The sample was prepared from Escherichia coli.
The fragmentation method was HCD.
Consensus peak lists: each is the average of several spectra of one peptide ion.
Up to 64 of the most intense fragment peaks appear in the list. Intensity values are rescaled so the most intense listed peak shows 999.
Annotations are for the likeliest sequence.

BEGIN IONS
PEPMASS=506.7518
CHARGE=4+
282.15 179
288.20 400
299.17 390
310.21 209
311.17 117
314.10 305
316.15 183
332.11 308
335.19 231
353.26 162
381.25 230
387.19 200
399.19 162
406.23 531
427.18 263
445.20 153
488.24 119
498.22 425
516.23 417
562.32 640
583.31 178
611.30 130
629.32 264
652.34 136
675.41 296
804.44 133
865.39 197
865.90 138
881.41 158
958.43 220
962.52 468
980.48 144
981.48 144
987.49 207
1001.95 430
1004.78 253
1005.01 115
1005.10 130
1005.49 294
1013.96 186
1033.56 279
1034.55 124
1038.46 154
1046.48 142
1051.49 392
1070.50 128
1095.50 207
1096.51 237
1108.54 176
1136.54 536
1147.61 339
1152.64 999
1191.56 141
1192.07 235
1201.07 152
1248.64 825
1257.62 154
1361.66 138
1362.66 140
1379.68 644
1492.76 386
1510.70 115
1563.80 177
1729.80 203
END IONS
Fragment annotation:
| m/z | ion |
|---|---|
| 335.19 | y3 +STK |
| 406.23 | y4 +A |
| 562.32 | y6 +GV |
| 675.41 | y7 +I |
| 804.44 | y8 +E |
| 962.52 | y10 +GT |
| 1033.56 | y11 +A |
| 1147.61 | y12 +N |
| 1248.64 | y13 +T |
| 332.11 | b3 +ESD |
| 445.20 | b4 +L |
| 516.23 | b5 +A |
| 629.32 | b6 +L |
| 314.10 | b3-H2O |
| 427.18 | b4-H2O |
| 498.22 | b5-H2O |
| 611.30 | b6-H2O |
| 488.24 | a5 |
| 316.15 | internal SDL |
| 387.19 | internal SDLA |
| 1034.55 | y11 iso1 |
Rank 1: ESDLALM[Oxidation]TNAGTEIGVASTK [99%]
Mods: oxidation on M7; Formula: C83H142N22O34S; Protein match: Glutamine--fructose-6-phosphate aminotransferase [isomerizing] (glmS, P17169); Residues: 385-404